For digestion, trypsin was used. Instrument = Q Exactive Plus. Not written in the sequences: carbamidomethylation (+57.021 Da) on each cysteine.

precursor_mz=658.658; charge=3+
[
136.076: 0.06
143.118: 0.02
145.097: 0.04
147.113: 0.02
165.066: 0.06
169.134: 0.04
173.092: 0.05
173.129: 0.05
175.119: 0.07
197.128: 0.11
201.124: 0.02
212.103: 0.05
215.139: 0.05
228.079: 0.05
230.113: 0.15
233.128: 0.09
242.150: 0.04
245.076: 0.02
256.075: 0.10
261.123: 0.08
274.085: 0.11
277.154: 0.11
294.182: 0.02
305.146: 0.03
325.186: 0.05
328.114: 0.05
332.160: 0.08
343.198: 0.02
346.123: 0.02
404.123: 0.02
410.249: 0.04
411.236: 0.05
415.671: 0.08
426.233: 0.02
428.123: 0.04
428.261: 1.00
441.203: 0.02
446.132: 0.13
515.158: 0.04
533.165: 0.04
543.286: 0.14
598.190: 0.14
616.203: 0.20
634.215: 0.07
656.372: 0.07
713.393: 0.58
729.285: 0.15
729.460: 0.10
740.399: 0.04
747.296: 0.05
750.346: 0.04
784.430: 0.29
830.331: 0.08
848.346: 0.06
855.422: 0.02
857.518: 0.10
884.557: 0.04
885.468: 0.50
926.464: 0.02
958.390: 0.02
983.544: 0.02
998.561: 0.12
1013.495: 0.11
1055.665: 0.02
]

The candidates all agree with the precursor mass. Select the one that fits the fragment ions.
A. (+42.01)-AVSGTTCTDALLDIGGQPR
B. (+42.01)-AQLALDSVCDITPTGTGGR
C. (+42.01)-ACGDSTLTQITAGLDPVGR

Option C.

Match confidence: highly likely
Ions assigned:
145.097: internal TA-CO
169.134: internal PV-CO
173.092: internal TA
175.119: y(1)
197.128: internal PV
212.103: internal TQ-H2O
215.139: internal TL
230.113: internal TQ
242.150: internal QI
256.075: b(2)-H2O
274.085: b(2)
325.186: internal LTQ-H2O
343.198: internal LTQ
410.249: y(4)-H2O
411.236: y(4)-NH3
428.123: b(4)-H2O
428.261: y(4)
446.132: b(4)
515.158: b(5)-H2O
533.165: b(5)
543.286: y(5)
616.203: b(6)-H2O
634.215: b(6)
656.372: y(6)
713.393: y(7)
729.285: b(7)-H2O
747.296: b(7)
784.430: y(8)
830.331: b(8)-H2O
848.346: b(8)
958.390: b(9)-H2O
998.561: y(10)